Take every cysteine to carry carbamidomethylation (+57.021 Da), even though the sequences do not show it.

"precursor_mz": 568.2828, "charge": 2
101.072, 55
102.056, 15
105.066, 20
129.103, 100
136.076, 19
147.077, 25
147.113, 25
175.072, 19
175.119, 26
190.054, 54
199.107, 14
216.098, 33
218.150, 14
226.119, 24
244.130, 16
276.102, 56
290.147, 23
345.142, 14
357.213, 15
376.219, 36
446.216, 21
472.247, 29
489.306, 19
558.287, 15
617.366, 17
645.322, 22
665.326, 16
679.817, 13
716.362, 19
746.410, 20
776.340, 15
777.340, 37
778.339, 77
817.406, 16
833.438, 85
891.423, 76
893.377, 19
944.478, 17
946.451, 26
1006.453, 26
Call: SSQSEQISAAK, 0.99
Calculated monoisotopic mass: 1134.5517 Da; From protein: Telomere-associated protein RIF1 (RIF1, E1C2U2); Residues: 1298-1308; Protein's organism: Gallus gallus; Neutral mass: 1134.551 Da
Assigned peaks:
147.113 → y1
218.150 → y2
376.219 → y4
489.306 → y5
617.366 → y6
746.410 → y7
833.438 → y8
175.072 → b2
129.103 → y1-H2O
944.478 → y9-NH3
472.247 → y9-H2O++
147.077 → a2
345.142 → int. QSE
101.072 → imm(Q)
102.056 → imm(E)

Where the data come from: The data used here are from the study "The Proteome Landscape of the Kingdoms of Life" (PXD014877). The sample: organism: Gallus gallus; fraction: high-pH fraction 7. Cleaved with trypsin. Peptides were fragmented with HCD and the spectra were recorded on Q Exactive.